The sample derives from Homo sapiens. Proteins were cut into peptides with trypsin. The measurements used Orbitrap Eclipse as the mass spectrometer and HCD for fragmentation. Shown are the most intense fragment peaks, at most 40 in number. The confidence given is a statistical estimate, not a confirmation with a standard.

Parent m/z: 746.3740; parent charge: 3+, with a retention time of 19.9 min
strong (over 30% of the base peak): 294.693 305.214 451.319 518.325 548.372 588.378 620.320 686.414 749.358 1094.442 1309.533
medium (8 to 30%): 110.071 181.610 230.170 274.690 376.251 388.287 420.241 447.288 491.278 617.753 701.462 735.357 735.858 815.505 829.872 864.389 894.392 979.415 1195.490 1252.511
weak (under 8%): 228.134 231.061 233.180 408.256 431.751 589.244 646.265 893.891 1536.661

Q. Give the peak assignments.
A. y1+ at 451.319, y2+ at 588.378, y2++ at 294.693, b10+ at 1309.533, b4+ at 749.358, b7+ at 1094.442, b3+ at 620.320, whole tag at 305.214, b1+ at 420.241, b6+ at 979.415, b5+ at 864.389, y4+ at 815.505, imm(H) at 110.071, b2+ at 491.278, y3+ at 701.462, b9+ at 1252.511, b8+ at 1195.490, b12+ at 1536.661, y4++ at 408.256, internal IN at 228.134, internal DD at 231.061

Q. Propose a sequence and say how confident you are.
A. [+304.2071]-DAEEDDDTGGINLHK[+304.2071]
ID confidence: 0.90